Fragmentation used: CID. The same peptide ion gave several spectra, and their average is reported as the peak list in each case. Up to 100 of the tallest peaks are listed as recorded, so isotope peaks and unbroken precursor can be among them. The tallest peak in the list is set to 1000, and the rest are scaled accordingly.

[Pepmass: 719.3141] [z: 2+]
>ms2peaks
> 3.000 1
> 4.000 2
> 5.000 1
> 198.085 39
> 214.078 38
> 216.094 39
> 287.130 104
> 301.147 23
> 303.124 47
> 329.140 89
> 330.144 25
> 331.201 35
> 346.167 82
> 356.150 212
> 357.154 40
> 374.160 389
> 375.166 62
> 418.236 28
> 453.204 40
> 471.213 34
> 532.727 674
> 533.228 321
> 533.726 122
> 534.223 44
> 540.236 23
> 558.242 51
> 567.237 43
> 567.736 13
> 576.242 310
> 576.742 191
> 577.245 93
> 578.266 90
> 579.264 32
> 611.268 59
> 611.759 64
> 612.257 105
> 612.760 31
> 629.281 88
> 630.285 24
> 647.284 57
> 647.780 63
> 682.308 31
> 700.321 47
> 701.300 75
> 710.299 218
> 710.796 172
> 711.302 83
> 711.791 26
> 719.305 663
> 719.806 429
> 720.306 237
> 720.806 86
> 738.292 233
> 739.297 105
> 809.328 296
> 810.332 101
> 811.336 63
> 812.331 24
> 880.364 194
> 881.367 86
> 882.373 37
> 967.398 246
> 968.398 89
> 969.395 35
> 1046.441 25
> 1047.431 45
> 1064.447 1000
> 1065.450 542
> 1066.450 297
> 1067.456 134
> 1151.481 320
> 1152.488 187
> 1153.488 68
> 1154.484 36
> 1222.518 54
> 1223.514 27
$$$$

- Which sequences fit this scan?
  GSAASPSAAC(cam)C(cam)SGVR (prob. 0.99)

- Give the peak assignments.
  y10+ at 1064.45; y10++ at 532.73; parent++ at 719.31; y10+ M+1 at 1065.45; parent++ M+1 at 719.81; b5+ at 374.16; y10++ M+1 at 533.23; y11+ at 1151.48; y11++ at 576.24; y10+ M+2 at 1066.45; y7+ at 809.33; y9+ at 967.40; parent++ M+2 at 720.31; y6+ at 738.29; parent-H2O++ at 710.30; b5-H2O+ at 356.15; y8+ at 880.36; y11++ M+1 at 576.74; y11+ M+1 at 1152.49; parent-H2O++ M+1 at 710.80; y10+ M+3 at 1067.46; y10++ M+2 at 533.73; y6+ M+1 at 739.30; b4+ at 287.13; y7+ M+1 at 810.33; y11++ M+2 at 577.25; y5+ at 578.27; y9+ M+1 at 968.40; b8+ at 629.28; parent++ M+3 at 720.81; y8+ M+1 at 881.37; parent-H2O++ M+2 at 711.30; a5+ at 346.17; y11+ M+2 at 1153.49; y12++ at 611.76; y13++ M+1 at 647.78; y7+ M+2 at 811.34; b5+ M+1 at 375.17; b8-H2O+ at 611.27; y13++ at 647.28; y12+ at 1222.52; b7+ at 558.24; b9+ at 700.32; y10-NH3+ at 1047.43; y10++ M+3 at 534.22; y11-H2O++ at 567.24; b6-H2O+ at 453.20; b5-H2O+ M+1 at 357.15; b3+ at 216.09; b3-H2O+ at 198.09; y8+ M+2 at 882.37; y11+ M+3 at 1154.48; y3+ at 331.20; y9+ M+2 at 969.40; b6+ at 471.21; y5+ M+1 at 579.26; b9-H2O+ at 682.31; y4+ at 418.24; y12+ M+1 at 1223.51; y10-H2O+ at 1046.44; b8+ M+1 at 630.29; y7+ M+3 at 812.33; b7-H2O+ at 540.24; y11-H2O++ M+1 at 567.74